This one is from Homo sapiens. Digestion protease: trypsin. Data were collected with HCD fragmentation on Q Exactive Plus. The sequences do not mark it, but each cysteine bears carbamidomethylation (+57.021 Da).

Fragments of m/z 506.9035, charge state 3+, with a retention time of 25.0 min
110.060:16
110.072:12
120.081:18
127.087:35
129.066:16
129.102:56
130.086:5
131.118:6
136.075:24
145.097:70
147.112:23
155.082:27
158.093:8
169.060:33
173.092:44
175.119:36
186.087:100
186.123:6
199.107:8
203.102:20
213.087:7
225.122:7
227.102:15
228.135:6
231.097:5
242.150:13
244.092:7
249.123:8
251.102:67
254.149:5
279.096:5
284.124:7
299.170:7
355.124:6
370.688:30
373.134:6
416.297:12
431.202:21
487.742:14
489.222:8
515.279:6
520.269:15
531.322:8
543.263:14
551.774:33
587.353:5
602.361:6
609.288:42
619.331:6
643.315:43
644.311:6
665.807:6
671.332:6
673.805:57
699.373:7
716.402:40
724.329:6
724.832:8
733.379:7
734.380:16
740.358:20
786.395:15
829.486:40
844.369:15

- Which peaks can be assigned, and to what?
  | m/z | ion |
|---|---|
| 145.10 | a2 |
| 155.08 | b2-H2O |
| 158.09 | y1-NH3 |
| 173.09 | b2 |
| 175.12 | y1 |
| 284.12 | b3-H2O |
| 355.12 | EDQ-H2O internal |
| 373.13 | EDQ internal |
| 431.20 | y7^2+ |
| 487.74 | y8^2+ |
| 489.22 | y4 |
| 543.26 | y9-NH3^2+ |
| 551.77 | y9^2+ |
| 609.29 | y10^2+ |
| 673.81 | y11^2+ |
| 724.33 | y12^2+ |
| 724.83 | y12^2+ 13C |
| 844.37 | y7-NH3 |

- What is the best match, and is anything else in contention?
  ATEDQLSERPCGR 99%

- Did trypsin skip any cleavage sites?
  No, none.

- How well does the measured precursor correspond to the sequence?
  Referenced to the computed m/z of 506.9037, the error is -0.4 ppm.

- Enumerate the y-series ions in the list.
  y1, y4, y7, y8, y9, y10, y11 and y12.